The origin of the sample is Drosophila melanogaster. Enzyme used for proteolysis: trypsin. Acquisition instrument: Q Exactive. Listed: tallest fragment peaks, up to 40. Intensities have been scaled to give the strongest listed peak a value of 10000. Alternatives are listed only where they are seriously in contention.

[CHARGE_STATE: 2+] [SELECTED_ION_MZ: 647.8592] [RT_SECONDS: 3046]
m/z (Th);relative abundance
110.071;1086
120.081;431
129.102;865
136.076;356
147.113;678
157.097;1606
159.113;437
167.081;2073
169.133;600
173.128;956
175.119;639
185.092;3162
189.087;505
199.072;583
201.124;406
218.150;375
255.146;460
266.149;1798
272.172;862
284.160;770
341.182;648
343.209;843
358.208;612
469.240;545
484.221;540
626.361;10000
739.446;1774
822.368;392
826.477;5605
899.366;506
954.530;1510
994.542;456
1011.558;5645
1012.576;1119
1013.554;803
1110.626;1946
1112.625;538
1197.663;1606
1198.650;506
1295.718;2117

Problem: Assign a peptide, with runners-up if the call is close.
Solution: PSVGQSLPSVAPR
How sure: almost certain
Lower-ranked matches: nothing close

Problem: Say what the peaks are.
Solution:
ion	m/z
a2	157.097
b2-H2O	167.081
int SL-CO	173.128
y1	175.119
b2	185.092
int SL	201.124
y2-NH3	255.146
b3-H2O	266.149
y2	272.172
b3	284.160
b4	341.182
y3	343.209
b5	469.240
y6	626.361
y7	739.446
y8	826.477
y9	954.530
y10	1011.558
y11	1110.626
y12	1197.663

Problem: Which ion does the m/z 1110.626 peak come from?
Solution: The peak at m/z 1110.626 is y11: the last 11 residues (VGQSLPSVAPR), charge 1+.